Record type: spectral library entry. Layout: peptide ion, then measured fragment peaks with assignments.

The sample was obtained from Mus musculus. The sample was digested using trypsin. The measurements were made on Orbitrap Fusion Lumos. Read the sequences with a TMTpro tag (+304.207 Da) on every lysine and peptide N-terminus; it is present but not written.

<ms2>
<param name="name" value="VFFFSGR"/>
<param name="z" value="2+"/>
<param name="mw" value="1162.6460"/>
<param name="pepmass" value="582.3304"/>
<Mz>110.07 112.09 116.07 120.08 158.09 170.08 175.12 198.08 198.09 215.11 230.17 232.14 232.18 249.16 267.15 295.14 302.15 305.21 311.16 319.17 367.24 376.29 388.29 394.20 400.22 404.28 418.30 440.29 449.21 451.32 466.24 468.28 469.28 475.32 551.35 564.36 613.31 665.36 670.42 698.42 743.35 752.39 760.38 809.41 817.49 830.45 835.43 845.48 853.44 931.48 934.49 947.49 966.52 985.49 989.51 990.51 992.60 1002.51 1003.51 1006.53 1007.53 1032.51 1034.52 1035.52</Mz>
<relInt>7 2 2 18 8 10 21 46 2 3 8 2 2 2 3 6 7 8 5 3 3 5 3 2 2 14 5 2 3 5 2 3 7 2 14 3 4 4 3 15 2 12 8 2 2 3 3 4 30 2 7 2 7 2 4 13 2 15 36 29 100 3 2 9</relInt>
<label>"" "imm R-NH3" "" "imm F" "y1-NH3+" "" "y1+" "" "" "y2-NH3+" "" "y2+" "" "" "" "" "y3-NH3+" "intact tag" "" "y3+" "" "a1+" "" "" "" "b1+" "" "" "y4-NH3+" "" "y4+" "" "" "" "b2+" "" "y5+" "" "a3+" "b3+" "y6-NH3+" "" "y6+" "" "a4+" "" "" "b4+" "" "" "" "" "" "" "" "" "" "" "" "" "" "" "" ""</label>
</ms2>
Reliability: 99%

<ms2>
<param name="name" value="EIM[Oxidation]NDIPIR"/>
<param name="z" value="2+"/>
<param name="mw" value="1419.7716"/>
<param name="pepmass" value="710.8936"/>
<Mz>110.07 175.12 183.15 211.14 230.17 233.18 271.18 305.21 323.22 325.22 368.23 385.26 392.25 406.26 419.26 426.20 433.27 451.32 453.28 481.31 498.34 506.29 507.29 519.35 546.36 607.84 624.40 630.38 659.44 663.38 670.39 690.41 702.44 724.40 727.41 758.51 762.45 810.44 815.53 859.45 886.60 914.60 923.44 923.53 972.53 988.62 1028.64 1036.52 1124.61 1127.62 1183.64 1195.64 1199.65 1247.65 1259.62 1259.75 1263.65 1264.77 1285.74 1300.72 1318.82 1322.84 1356.78 1405.75</Mz>
<relInt>3 21 5 4 11 5 3 12 4 2 18 20 3 5 3 2 11 6 4 5 84 3 6 19 10 3 3 3 12 5 3 3 2 3 4 7 6 4 10 37 3 6 11 9 8 3 3 3 3 4 5 19 28 3 2 4 4 3 7 3 4 3 100 4</relInt>
<label>"" "y1+" "" "" "" "" "y2-NH3+" "intact tag" "" "" "y3-NH3+" "y3+" "" "a1+" "" "" "" "" "" "y4-NH3+" "y4+" "" "" "a2+" "" "" "" "b3-CH4SO+" "" "" "" "" "" "" "y6+" "" "" "y7-CH4SO+" "" "b5-CH4SO+" "" "" "b5+" "y8-CH4SO+" "b6-CH4SO+" "" "" "b6+" "" "" "" "" "" "" "" "" "" "" "" "" "" "" "" ""</label>
</ms2>
Reliability: 98%

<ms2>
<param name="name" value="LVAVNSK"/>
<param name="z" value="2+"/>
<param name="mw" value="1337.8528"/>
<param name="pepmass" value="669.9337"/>
<Mz>110.07 173.15 230.17 232.18 233.18 248.19 305.21 321.21 323.22 388.29 390.30 418.30 440.28 451.32 468.28 475.32 501.33 517.37 519.35 535.30 538.35 561.37 562.35 579.38 588.40 595.37 598.39 604.44 614.42 632.43 648.39 649.46 652.39 660.93 676.36 687.47 689.42 690.41 707.44 732.49 735.44 751.46 760.49 764.44 766.45 777.52 820.52 822.50 860.55 888.55 904.54 906.56 921.57 946.55 1001.56 1028.62 1034.65 1106.69 1109.70 1160.70 1164.71 1177.72 1178.72 1321.84</Mz>
<relInt>12 5 61 8 21 4 59 12 7 15 39 100 6 77 6 6 10 11 53 7 8 6 12 49 18 5 12 12 10 40 6 7 12 6 4 9 7 16 37 6 4 6 46 4 6 6 23 9 6 29 7 13 52 4 5 4 16 6 21 10 11 42 84 12</relInt>
<label>"" "" "" "" "" "" "intact tag" "" "" "" "a1+" "b1+" "" "y1+" "" "" "" "b2+" "" "" "y2+" "" "" "" "b3+" "" "" "" "" "" "" "" "y3+" "precursor-H2O++" "" "b4+" "" "" "" "" "" "y4+" "" "" "" "" "" "y5+" "a6+" "b6+" "y6-NH3+" "" "y6+" "" "" "" "" "" "" "" "" "" "" ""</label>
</ms2>
Reliability: 90%